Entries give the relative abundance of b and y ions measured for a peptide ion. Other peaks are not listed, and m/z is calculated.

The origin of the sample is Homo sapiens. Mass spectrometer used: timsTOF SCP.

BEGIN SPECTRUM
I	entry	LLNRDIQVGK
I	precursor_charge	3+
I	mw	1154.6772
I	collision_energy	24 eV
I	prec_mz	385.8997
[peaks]
mz[465.2618]=1000 = y8^2+
mz[521.8038]=952 = y9^2+
mz[612.3464]=648 = b5
mz[659.3723]=448 = y6
mz[725.4304]=560 = b6
mz[815.4734]=576 = y7
END SPECTRUM

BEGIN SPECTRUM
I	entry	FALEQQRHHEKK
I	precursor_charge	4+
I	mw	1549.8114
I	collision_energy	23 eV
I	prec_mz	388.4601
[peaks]
mz[219.1128]=593 = b2
mz[404.2504]=583 = y3
mz[610.3182]=1000 = y9^2+
mz[666.8602]=324 = y10^2+
mz[873.4577]=667 = b7
END SPECTRUM

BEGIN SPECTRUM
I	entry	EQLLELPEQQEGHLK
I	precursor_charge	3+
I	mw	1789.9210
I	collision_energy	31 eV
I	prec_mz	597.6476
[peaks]
mz[260.1969]=332 = y2
mz[371.1925]=443 = b3
mz[397.2558]=286 = y3
mz[454.2773]=256 = y4
mz[484.2766]=248 = b4
mz[533.2698]=1000 = y9^2+
mz[583.3198]=389 = y5
mz[589.8118]=527 = y10^2+
mz[613.3192]=282 = b5
mz[654.3331]=420 = y11^2+
mz[710.8752]=321 = y12^2+
mz[711.3784]=302 = y6
mz[767.4172]=244 = y13^2+
mz[839.4370]=294 = y7
mz[968.4796]=183 = y8
mz[1065.5323]=198 = y9
mz[1178.6165]=267 = y10
mz[1307.6591]=103 = y11
mz[1394.6798]=34 = b12
END SPECTRUM

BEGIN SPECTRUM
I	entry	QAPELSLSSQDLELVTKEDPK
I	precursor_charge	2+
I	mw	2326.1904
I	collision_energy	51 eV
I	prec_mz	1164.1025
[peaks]
mz[244.1656]=598 = y2
mz[539.2824]=1000 = b5
mz[616.3301]=1000 = y5
mz[626.3144]=510 = b6
mz[717.3777]=814 = y6
mz[739.3985]=647 = b7
mz[826.4305]=765 = b8
mz[929.5302]=579 = y8
mz[1041.5211]=735 = b10
mz[1398.6747]=314 = b13
END SPECTRUM

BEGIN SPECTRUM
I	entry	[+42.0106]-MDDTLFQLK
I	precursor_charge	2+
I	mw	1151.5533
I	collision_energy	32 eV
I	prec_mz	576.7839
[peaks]
mz[260.1969]=500 = y2
mz[289.0853]=447 = b2
mz[388.2554]=818 = y3
mz[404.1122]=682 = b3
mz[505.1599]=541 = b4
mz[535.3239]=806 = y4
mz[618.2440]=482 = b5
mz[648.4079]=1000 = y5
mz[749.4556]=647 = y6
mz[765.3124]=394 = b6
mz[864.4825]=253 = y7
mz[979.5095]=571 = y8
mz[1006.4550]=371 = b8
END SPECTRUM